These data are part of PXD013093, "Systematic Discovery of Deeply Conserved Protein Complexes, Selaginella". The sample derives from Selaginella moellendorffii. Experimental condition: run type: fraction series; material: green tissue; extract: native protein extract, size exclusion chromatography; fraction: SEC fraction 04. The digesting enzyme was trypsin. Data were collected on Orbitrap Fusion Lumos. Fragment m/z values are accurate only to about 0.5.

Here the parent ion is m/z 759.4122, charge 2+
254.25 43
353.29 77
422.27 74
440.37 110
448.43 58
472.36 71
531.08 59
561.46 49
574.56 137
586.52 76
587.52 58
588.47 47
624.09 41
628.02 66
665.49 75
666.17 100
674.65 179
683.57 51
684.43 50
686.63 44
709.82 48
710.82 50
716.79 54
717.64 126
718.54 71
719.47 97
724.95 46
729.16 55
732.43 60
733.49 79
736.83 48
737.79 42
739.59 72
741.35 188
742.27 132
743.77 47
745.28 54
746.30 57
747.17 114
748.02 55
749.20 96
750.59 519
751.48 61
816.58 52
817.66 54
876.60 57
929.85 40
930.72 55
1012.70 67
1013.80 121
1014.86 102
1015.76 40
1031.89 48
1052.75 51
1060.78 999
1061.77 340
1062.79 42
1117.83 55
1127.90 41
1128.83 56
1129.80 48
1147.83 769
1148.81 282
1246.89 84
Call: VATVSPSDTVLTATR
Estimated confidence: almost certain, 99%
Chemical formula: C64H112N18O24 | Explained intensity: 56% | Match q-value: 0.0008 | Residues the ladder does not order: V1-A2, P6-S7, D8-V10, T12-R15
Peak annotations:
254.25 43 b3-H2O+
353.29 77 b4-H2O+
422.27 74 ?
440.37 110 b5-H2O+
448.43 58 y4+
472.36 71 ?
531.08 59 y10++
561.46 49 y5+
574.56 137 y11++
586.52 76 ?
587.52 58 ?
588.47 47 ?
624.09 41 y12++
628.02 66 ?
665.49 75 ?
666.17 100 ?
674.65 179 y13++
683.57 51 ?
684.43 50 ?
686.63 44 ?
709.82 48 ?
710.82 50 ?
716.79 54 ?
717.64 126 ?
718.54 71 ?
719.47 97 ?
724.95 46 ?
729.16 55 ?
732.43 60 ?
733.49 79 ?
736.83 48 ?
737.79 42 ?
739.59 72 b8-H2O+
741.35 188 ?
742.27 132 ?
743.77 47 ?
745.28 54 ?
746.30 57 ?
747.17 114 ?
748.02 55 ?
749.20 96 ?
750.59 519 p-H2O++
751.48 61 ?
816.58 52 ?
817.66 54 ?
876.60 57 y8+
929.85 40 ?
930.72 55 ?
1012.70 67 ?
1013.80 121 ?
1014.86 102 ?
1015.76 40 ?
1031.89 48 ?
1052.75 51 b11-H2O+
1060.78 999 y10+
1061.77 340 y10+ 13C
1062.79 42 ?
1117.83 55 ?
1127.90 41 ?
1128.83 56 ?
1129.80 48 ?
1147.83 769 y11+
1148.81 282 y11+ 13C
1246.89 84 y12+